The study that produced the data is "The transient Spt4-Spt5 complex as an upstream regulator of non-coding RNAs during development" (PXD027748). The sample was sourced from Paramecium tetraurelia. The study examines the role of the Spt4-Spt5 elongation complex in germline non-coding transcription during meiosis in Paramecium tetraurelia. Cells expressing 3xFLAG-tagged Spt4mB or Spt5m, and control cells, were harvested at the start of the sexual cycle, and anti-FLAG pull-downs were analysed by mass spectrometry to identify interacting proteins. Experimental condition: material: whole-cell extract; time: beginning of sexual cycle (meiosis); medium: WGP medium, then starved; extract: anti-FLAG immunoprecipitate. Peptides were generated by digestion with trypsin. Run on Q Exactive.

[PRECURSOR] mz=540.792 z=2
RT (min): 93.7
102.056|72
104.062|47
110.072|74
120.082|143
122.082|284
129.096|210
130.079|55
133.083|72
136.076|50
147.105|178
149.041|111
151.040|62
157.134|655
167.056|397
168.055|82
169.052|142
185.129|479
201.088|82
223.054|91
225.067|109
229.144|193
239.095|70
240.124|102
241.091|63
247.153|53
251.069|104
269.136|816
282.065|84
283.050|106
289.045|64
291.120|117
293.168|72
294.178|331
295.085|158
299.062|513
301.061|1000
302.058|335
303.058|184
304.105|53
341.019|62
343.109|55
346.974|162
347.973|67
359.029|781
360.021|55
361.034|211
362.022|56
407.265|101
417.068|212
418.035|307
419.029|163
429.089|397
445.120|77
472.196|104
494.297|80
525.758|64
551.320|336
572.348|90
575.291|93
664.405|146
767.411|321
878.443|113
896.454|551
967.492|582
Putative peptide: IAECIGSIFK
Estimated confidence: 99%
Molecular formula: C49H81N11O14S
Monoisotopic mass: 1079.5685 Da
Share of listed intensity explained: 30%
Cleavages seen: 8 of 9
Observed mass: 1079.569 Da
Residues the ladder does not order: F9-K10
What each peak is: {"102.056": "imm. E", "120.082": "imm. F", "157.134": "a2", "185.129": "b2", "294.178": "y2", "407.265": "y3", "494.297": "y4", "551.320": "y5", "664.405": "y6", "767.411": "y7", "878.443": "y8-H2O", "896.454": "y8", "967.492": "y9"}